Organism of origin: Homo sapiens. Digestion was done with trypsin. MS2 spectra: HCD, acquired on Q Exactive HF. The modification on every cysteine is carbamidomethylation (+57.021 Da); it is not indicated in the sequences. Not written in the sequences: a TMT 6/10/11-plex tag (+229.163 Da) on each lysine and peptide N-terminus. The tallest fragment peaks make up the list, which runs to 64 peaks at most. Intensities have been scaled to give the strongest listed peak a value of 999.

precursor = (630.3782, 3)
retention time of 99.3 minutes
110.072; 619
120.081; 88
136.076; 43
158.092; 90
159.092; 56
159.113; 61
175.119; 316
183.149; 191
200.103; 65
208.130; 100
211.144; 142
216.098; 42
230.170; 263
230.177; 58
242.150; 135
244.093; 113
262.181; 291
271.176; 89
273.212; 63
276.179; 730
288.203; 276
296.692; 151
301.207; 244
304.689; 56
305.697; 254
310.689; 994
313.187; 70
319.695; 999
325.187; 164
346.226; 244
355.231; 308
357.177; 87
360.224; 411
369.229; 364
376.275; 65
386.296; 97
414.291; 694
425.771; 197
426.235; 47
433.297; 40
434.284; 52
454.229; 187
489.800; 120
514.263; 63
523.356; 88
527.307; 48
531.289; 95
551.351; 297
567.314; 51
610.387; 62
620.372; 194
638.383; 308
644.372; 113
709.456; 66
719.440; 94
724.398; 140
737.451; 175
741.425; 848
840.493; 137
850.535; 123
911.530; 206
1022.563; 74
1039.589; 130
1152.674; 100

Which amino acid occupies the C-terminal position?
Arginine (R).

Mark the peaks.
y1 +R at 175.12, y2 +L at 288.20, y4 +NE at 531.29, y5 +L at 644.37, y6 +P at 741.43, y7 +V at 840.49, y8 +A at 911.53, y9 +Q at 1039.59, y10 +L at 1152.67, b1 +A at 301.21, b2 +L at 414.29, b3 +H at 551.35, b3²⁺ at 276.18, b4 +S at 638.38, b4²⁺ at 319.70, b5 +V at 737.45, b5²⁺ at 369.23, b6 +L at 850.54, b6²⁺ at 425.77, b7²⁺ +Q at 489.80, y1-NH3 at 158.09, y2-NH3 at 271.18, y4-NH3 at 514.26, y6-NH3 at 724.40, y9-NH3 at 1022.56, b4-H2O at 620.37, b4-H2O²⁺ at 310.69, b5-H2O at 719.44, b5-H2O²⁺ at 360.22, a1 at 273.21, a2 at 386.30, a3 at 523.36, a4 at 610.39, a5 at 709.46, internal PL-CO at 183.15, internal QA at 200.10, internal PL at 211.14, internal NE-CO at 216.10, internal LQ at 242.15, internal NE at 244.09, internal LQA at 313.19, internal PLN at 325.19, internal LNE at 357.18, internal PLNE at 454.23, internal PLNEL at 567.31, immonium H at 110.07, cleaved tag at 230.17

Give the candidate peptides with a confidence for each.
ALHSVLQAVPLNELR
ID confidence: almost certain
Alternative assignments: none

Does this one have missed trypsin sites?
Zero missed sites.

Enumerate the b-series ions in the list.
b1, b2, b3, b4, b5, b6 and b7.

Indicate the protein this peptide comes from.
26S proteasome non-ATPase regulatory subunit 5 (PSMD5, Q16401), residues 24 to 38.

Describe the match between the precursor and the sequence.
Computed m/z 630.3772, giving +1.6 ppm error.